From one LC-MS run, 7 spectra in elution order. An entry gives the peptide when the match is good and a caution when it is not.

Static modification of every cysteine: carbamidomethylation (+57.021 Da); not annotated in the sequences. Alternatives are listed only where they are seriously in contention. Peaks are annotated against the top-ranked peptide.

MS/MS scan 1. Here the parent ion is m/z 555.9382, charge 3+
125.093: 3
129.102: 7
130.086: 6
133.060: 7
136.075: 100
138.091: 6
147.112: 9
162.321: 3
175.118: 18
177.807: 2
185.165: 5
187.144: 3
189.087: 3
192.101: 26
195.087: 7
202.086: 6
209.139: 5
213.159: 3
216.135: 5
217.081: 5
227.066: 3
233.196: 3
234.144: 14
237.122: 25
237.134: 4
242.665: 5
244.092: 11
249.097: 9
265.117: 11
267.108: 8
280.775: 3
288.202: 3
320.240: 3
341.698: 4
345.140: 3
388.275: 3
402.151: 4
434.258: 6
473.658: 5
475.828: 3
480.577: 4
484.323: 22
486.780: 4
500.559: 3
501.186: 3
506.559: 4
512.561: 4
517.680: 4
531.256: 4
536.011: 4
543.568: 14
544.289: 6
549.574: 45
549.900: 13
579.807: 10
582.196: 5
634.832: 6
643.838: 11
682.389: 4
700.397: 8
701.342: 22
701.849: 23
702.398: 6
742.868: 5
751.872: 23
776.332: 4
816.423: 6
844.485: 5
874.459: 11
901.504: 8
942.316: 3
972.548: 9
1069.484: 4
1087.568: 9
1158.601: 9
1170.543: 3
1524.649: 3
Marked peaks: 147.112 (y1); 234.144 (y2); 434.258 (y4); 901.504 (y9); 972.548 (y10); 486.780 (y10^2); 1087.568 (y11); 544.289 (y11^2); 1158.601 (y12); 579.807 (y12^2); 643.838 (y13^2); 701.342 (y14^2); 751.872 (y15^2); 265.117 (b2); 129.102 (y1-18); 130.086 (y1-17); 216.135 (y2-18); 634.832 (y13-18^2); 742.868 (y15-18^2); 237.122 (a2); 189.087 (internal-TD-28); 217.081 (internal-TD); 244.092 (internal-DQ); 345.140 (internal-TDQ); 136.075 (imm(Y)); 701.849 (y14^2 13C)
Peptide: YTDQADAS[Dehydrated]GNKVTVSK
Estimated probability: 0.80
Other contenders: something unlisted [0.20]

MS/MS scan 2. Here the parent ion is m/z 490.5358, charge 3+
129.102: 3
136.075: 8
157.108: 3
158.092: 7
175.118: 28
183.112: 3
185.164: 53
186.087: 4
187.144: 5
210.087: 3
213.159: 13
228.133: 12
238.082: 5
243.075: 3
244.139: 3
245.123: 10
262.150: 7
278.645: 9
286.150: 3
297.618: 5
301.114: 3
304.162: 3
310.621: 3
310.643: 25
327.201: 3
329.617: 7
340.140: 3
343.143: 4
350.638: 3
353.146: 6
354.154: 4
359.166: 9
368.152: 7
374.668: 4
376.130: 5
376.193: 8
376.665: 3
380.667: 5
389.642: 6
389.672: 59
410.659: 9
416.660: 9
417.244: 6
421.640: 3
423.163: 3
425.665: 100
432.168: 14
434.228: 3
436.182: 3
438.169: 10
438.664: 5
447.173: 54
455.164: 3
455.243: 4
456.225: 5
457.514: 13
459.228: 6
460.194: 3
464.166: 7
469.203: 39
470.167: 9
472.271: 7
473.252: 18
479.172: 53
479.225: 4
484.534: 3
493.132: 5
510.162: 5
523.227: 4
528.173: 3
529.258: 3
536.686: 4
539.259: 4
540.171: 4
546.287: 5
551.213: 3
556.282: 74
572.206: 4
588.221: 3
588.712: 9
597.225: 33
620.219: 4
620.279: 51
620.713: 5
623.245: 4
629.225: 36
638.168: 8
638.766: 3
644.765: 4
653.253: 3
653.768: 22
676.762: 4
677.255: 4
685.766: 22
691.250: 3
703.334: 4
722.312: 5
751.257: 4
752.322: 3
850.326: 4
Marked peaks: 175.118 (y1); 262.150 (y2); 376.193 (y3); 523.227 (y4); 620.279 (y5); 310.643 (y5^2); 460.194 (y8^2); 536.686 (y9^2); 572.206 (y10^2); 629.225 (y11^2); 685.766 (y12^2); 457.514 (y12^3); 213.159 (b2); 327.201 (b3); 551.213 (b5); 850.326 (b8); 157.108 (y1-18); 158.092 (y1-17); 244.139 (y2-18); 245.123 (y2-17); 359.166 (y3-17); 459.228 (y4-64); 556.282 (y5-64); 278.645 (y5-64^2); 528.173 (y9-17^2); 597.225 (y11-64^2); 620.219 (y11-18^2); 620.713 (y11-17^2); 653.768 (y12-64^2); 676.762 (y12-18^2); 677.255 (y12-17^2); 185.164 (a2); 469.203 (p-64^3); 484.534 (p-18^3)
Peptide: VLNADPSDPM[Oxidation]NSR + a calcium ion in place of two protons (+37.947 Da) (site open)
Estimated probability: 0.90
Other contenders: none close

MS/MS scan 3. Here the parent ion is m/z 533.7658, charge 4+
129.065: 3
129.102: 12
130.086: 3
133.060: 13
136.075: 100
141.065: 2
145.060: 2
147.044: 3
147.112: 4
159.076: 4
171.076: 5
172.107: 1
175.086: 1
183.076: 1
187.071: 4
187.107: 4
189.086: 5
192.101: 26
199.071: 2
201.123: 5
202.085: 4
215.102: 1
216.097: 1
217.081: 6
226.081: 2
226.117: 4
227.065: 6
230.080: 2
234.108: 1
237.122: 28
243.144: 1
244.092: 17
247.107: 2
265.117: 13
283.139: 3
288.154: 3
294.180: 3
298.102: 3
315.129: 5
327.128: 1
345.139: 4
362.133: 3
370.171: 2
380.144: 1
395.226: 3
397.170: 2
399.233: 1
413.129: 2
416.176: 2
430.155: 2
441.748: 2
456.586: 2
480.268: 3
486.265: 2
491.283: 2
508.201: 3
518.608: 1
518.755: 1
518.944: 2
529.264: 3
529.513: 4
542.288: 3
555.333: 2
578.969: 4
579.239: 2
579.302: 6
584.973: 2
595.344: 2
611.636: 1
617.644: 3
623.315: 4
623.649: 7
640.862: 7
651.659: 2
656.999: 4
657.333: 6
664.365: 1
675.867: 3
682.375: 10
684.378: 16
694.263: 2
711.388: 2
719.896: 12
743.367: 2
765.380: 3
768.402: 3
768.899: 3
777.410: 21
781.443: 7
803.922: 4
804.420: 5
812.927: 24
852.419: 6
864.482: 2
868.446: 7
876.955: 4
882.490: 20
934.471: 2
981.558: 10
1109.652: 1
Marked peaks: 147.112 (y1); 294.180 (y2); 395.226 (y3); 595.344 (y4); 682.375 (y5); 781.443 (y6); 882.490 (y7); 441.748 (y7^2); 981.558 (y8); 491.283 (y8^2); 1109.652 (y9); 555.333 (y9^2); 640.862 (y11^2); 684.378 (y12^2); 456.586 (y12^3); 719.896 (y13^2); 480.268 (y13^3); 777.410 (y14^2); 518.608 (y14^3); 812.927 (y15^2); 542.288 (y15^3); 876.955 (y16^2); 584.973 (y16^3); 934.471 (y17^2); 623.315 (y17^3); 656.999 (y18^3); 265.117 (b2); 380.144 (b3); 508.201 (b4); 579.239 (b5); 694.263 (b6); 129.102 (y1-18); 130.086 (y1-17); 664.365 (y5-18); 864.482 (y7-18); 675.867 (y12-17^2); 711.388 (y13-17^2); 768.402 (y14-18^2); 768.899 (y14-17^2); 803.922 (y15-18^2); 804.420 (y15-17^2); 868.446 (y16-17^2); 247.107 (b2-18); 362.133 (b3-18); 237.122 (a2); 529.264 (p-18^4); 529.513 (p-17^4); 141.065 (internal-AS-18); 145.060 (internal-SG); 159.076 (internal-AS); 187.071 (internal-AD); 187.107 (internal-VS); 189.086 (internal-TD-28); 199.071 (internal-TD-18); 201.123 (internal-VT); 216.097 (internal-ASG); 217.081 (internal-TD); 243.144 (internal-NK); 244.092 (internal-DQ); 288.154 (internal-SK[Lactyl]); 315.129 (internal-DQA); 327.128 (internal-TDQ-18); 345.139 (internal-TDQ); 399.233 (internal-GNKV); 416.176 (internal-TDQA); 430.155 (internal-DQAD); 136.075 (imm(Y)); 518.944 (y14^3 13C); 623.649 (y17^3 13C); 657.333 (y18^3 13C)
Peptide: YTDQADASGNKVTVSK[Lactyl]TFK
Estimated probability: 0.70
Other contenders: something unlisted [0.30]

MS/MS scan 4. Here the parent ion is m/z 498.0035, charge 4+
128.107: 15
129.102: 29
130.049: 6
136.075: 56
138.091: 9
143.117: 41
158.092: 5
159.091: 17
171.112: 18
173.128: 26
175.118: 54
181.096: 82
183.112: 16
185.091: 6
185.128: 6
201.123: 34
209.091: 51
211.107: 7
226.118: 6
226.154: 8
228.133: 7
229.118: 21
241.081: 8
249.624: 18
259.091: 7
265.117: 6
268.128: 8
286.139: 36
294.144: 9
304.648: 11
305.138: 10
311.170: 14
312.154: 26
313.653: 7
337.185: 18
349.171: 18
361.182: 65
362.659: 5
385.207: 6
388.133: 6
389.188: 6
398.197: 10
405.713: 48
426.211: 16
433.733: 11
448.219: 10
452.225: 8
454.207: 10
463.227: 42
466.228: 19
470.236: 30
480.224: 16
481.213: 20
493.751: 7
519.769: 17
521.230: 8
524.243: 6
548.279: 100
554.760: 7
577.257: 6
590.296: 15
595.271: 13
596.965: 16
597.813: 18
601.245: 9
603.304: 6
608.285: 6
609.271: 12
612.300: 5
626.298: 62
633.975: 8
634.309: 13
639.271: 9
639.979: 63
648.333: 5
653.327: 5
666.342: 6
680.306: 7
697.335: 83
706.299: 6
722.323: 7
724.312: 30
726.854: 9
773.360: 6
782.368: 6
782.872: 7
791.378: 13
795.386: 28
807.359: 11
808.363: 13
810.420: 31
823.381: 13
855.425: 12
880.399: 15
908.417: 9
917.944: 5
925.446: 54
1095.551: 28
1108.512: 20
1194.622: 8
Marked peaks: no ion series assigned
Peptide: no confident match

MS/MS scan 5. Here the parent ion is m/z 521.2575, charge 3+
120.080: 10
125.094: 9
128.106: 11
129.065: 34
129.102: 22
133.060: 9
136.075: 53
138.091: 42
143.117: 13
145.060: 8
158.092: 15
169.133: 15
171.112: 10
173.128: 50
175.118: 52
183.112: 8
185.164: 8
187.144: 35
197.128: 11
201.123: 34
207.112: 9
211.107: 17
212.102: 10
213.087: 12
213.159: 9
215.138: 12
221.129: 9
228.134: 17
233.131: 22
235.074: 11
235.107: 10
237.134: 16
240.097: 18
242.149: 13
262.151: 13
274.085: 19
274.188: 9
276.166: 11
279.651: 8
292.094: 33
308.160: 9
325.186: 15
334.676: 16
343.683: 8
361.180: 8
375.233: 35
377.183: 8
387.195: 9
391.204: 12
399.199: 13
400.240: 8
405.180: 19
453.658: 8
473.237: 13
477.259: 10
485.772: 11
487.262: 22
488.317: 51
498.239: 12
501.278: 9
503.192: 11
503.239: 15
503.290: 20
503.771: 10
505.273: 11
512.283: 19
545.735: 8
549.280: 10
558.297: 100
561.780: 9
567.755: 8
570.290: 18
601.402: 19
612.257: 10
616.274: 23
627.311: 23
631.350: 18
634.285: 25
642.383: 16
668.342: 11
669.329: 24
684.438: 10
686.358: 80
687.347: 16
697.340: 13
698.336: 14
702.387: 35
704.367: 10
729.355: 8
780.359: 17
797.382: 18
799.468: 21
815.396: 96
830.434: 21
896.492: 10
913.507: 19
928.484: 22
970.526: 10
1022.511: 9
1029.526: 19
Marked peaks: no ion series assigned
Peptide: unknown

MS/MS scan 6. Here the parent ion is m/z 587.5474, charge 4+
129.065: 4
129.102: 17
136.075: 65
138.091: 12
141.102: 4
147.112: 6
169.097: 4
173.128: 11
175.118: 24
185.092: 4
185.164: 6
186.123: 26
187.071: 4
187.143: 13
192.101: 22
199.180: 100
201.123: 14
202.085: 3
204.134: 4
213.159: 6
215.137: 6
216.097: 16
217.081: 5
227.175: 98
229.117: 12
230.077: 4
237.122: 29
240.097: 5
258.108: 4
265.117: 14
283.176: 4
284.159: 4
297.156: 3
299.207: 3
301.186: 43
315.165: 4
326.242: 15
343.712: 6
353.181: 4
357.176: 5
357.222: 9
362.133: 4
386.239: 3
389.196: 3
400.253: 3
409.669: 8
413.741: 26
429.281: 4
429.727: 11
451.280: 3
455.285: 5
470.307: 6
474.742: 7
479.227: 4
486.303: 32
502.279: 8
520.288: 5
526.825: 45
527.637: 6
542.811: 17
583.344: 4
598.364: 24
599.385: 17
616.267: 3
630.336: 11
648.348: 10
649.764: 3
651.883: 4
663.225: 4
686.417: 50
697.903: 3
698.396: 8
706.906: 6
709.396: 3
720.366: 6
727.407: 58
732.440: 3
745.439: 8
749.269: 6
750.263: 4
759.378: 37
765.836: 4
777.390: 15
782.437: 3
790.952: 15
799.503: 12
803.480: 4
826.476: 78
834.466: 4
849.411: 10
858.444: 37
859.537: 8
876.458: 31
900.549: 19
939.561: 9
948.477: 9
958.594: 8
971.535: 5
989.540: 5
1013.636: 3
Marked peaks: 147.112 (y1); 204.134 (y2); 301.186 (y3); 429.281 (y4); 486.303 (y5); 599.385 (y6); 686.417 (y7); 343.712 (y7^2); 799.503 (y8); 400.253 (y8^2); 900.549 (y9); 1013.636 (y10); 706.906 (y14^2); 790.952 (y16^2); 527.637 (y16^3); 834.466 (y17^2); 265.117 (b2); 129.102 (y1-18); 186.123 (y2-18); 283.176 (y3-18); 284.159 (y3-17); 697.903 (y14-18^2); 698.396 (y14-17^2); 782.437 (y16-17^2); 362.133 (b3-18); 663.225 (b6-17); 749.269 (b7-18); 237.122 (a2); 297.156 (internal-PAQ); 299.207 (internal-IGK); 386.239 (internal-SIGK); 136.075 (imm(Y))
Peptide: YTDNGESPAQT[Dehydrated]STITISIGKPGK
Estimated probability: 0.30
Other contenders: YTDNGESPAQTST[Dehydrated]ITISIGKPGK [0.30]; YTDNGESPAQTS[Dehydrated]TITISIGKPGK [0.20]; something unlisted [0.20]
Positional isomers that this scan does not fully resolve.

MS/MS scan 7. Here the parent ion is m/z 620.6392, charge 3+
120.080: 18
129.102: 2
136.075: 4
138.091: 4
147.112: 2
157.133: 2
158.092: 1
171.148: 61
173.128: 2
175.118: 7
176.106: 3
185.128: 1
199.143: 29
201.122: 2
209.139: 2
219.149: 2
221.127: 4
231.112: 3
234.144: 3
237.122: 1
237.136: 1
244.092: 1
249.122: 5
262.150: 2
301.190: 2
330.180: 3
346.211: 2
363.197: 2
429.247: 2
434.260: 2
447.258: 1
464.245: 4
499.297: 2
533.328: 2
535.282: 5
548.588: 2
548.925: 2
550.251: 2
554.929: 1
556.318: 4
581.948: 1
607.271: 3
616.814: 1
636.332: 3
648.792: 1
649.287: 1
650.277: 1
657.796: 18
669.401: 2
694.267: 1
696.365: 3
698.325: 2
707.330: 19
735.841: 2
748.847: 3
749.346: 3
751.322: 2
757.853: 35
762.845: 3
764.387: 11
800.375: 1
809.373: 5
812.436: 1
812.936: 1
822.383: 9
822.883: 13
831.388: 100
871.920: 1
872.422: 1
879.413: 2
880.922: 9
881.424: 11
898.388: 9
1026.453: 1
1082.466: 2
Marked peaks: 175.118 (y1); 262.150 (y2); 363.197 (y3); 464.245 (y4); 535.282 (y5); 636.332 (y6); 764.387 (y7); 550.251 (y10^2); 607.271 (y11^2); 657.796 (y12^2); 707.330 (y13^2); 757.853 (y14^2); 831.388 (y15^2); 880.922 (y16^2); 199.143 (b2); 346.211 (b3); 447.258 (b4); 158.092 (y1-17); 1082.466 (y10-17); 648.792 (y12-18^2); 649.287 (y12-17^2); 698.325 (y13-18^2); 748.847 (y14-18^2); 749.346 (y14-17^2); 822.383 (y15-18^2); 871.920 (y16-18^2); 429.247 (b4-18); 171.148 (a2); 173.128 (internal-TV-28); 201.122 (internal-TV); 221.127 (internal-FT-28); 231.112 (internal-FT-18); 249.122 (internal-FT); 120.080 (imm(F)); 822.883 (y15-18^2 13C); 872.422 (y16-18^2 13C); 881.424 (y16^2 13C)
Peptide: VVFTVTNPTDQTATTSR with a sodium ion in place of a proton (+21.982 Da) (unlocalised)
Estimated probability: 0.90
Other contenders: none close

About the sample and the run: Sample origin: Nitrososphaera viennensis EN76. Protease for the digest: trypsin. The mass spectrometer used was Q Exactive HF, with HCD as the fragmentation method.